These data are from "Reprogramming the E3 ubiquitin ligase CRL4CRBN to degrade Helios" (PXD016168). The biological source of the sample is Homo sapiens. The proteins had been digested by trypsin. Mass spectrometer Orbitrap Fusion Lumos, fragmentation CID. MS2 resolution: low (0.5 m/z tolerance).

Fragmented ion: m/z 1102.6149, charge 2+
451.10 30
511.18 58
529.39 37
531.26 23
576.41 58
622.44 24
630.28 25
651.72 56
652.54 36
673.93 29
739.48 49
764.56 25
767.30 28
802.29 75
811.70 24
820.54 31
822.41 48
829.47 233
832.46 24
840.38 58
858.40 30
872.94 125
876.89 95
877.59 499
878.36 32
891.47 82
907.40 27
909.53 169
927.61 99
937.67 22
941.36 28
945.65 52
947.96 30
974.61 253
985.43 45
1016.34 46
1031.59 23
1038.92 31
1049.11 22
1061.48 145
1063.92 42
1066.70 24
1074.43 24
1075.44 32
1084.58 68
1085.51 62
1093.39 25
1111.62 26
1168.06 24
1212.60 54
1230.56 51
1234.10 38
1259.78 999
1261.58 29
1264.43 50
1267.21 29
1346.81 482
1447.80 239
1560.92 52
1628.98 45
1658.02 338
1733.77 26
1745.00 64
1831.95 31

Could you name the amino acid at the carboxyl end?
Residue: lysine (K).

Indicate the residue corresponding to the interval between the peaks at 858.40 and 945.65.
Measured gap 87.25 versus residue mass 87.03: a match to serine (S).

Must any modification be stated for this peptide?
Yes: a TMT 6/10/11-plex tag on K20.

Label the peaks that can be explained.
ion	m/z
b6-H2O	529.39
y3	576.41
y11++	673.93
b8-H2O	739.48
y14++	829.47
b9-H2O	840.38
b9	858.40
y15++	872.94
y6	877.59
b10-H2O	927.61
b10	945.65
y7	974.61
y8	1061.48
b13-H2O	1212.60
b13	1230.56
y10	1259.78
y11	1346.81
y12	1447.80
y13	1560.92
b17	1628.98
y14	1658.02
y15	1745.00
y16	1831.95

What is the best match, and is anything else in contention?
TATVSSPLTSPTSPSTLSLK(+229.16) (secure, 99%)

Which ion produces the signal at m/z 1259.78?
m/z 1259.78: y10, the last 10 residues (PTSPSTLSLK), charge 1+.